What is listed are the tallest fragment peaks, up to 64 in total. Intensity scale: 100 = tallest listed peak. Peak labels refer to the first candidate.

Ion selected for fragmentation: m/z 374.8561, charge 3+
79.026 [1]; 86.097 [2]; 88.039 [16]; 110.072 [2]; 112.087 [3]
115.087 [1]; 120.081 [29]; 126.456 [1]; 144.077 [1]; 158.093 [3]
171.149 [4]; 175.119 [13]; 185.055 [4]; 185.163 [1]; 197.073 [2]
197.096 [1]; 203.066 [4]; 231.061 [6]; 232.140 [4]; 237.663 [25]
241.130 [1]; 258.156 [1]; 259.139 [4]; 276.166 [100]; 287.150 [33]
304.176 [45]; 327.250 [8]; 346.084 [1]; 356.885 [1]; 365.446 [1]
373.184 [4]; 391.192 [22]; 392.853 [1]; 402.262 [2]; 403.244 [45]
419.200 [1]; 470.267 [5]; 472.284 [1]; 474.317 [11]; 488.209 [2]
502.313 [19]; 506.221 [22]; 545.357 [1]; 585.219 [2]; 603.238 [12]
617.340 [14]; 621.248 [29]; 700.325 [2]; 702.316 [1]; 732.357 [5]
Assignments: Imm-D at 88.039, Imm-R-NH3 at 112.087, Imm-F at 120.081, b2-NH3++ at 144.077, y1-NH3 at 158.093, y1 at 175.119, internal DD-CO at 203.066, internal DD at 231.061, y2-H2O at 258.156, y2-NH3 at 259.139, y2 at 276.166, b2-NH3 at 287.150, b2 at 304.176, y3-H2O at 373.184, y3 at 391.192, b3 at 403.244, a4 at 474.317, y4-H2O at 488.209, b4 at 502.313, y4 at 506.221, y5-H2O at 603.238, b5 at 617.340, y5 at 621.248
Sequence: FRVVDDDTR
Confidence: 99%
Also possible: n/a
Mods: none | Elemental formula: C47H75N15O17 | Calculated mass: 1121.5465 Da | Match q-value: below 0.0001 | Taxon: Sordaria macrospora | Precursor neutral mass: 1121.546 Da | Order taken from the database: F1-R2

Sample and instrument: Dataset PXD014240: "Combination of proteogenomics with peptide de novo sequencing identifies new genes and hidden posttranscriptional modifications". This sample is of Sordaria macrospora origin. Experimental condition: strain: R19027 (wild type); genotype: wild type; genome: PRJNA391581; material: mycelium; time: 7 days; medium: BMM liquid medium; method: trypsin digestion, pH 8. The sample was digested using trypsin.